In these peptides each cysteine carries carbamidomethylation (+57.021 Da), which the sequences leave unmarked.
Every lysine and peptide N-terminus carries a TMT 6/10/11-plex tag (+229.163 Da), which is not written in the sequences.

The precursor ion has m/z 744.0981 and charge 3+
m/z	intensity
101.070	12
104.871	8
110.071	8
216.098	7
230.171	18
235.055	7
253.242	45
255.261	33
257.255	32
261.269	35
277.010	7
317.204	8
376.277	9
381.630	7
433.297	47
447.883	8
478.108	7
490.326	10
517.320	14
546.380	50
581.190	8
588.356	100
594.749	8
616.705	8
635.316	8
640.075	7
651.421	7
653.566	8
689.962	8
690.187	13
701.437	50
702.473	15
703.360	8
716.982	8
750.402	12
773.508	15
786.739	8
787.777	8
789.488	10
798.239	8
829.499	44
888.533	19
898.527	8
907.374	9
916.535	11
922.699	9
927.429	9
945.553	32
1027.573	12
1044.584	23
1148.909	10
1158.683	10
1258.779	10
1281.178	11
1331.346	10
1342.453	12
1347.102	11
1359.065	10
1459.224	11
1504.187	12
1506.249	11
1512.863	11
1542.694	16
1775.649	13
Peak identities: 101.070 = imm. Q, 216.098 = QS internal, 230.171 = whole tag, 317.204 = b1, 376.277 = y1, 433.297 = y2, 517.320 = b3, 546.380 = y3, 588.356 = b4, 701.437 = b5, 702.473 = y5, 773.508 = y6, 829.499 = b6, 888.533 = y7, 898.527 = b7-H2O, 916.535 = b7, 945.553 = y8, 1027.573 = b8-NH3, 1044.584 = b8
Assignment: SISALQSQLQGDAGVIGK (99%)
Elemental formula: C91[13C]8H170N24[15N]2O31
Theoretical neutral mass: 2229.2734 Da
Source protein: IF rod domain-containing protein (MGAL_10B045472, A0A8B6FYZ0)
Position in protein: 346-363
Species: Mytilus galloprovincialis

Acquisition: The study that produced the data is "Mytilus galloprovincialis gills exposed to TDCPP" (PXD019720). Organism: Mytilus galloprovincialis. The sample: run type: fraction series; material: gills; mixed conditions: control, solvent control (acetone) and TDCPP 10 µg/L at 7 and 28 days; extract: high pH reversed-phase peptide fraction; fraction: fraction 6. The proteins had been digested by trypsin. These spectra were measured on LTQ Orbitrap Elite.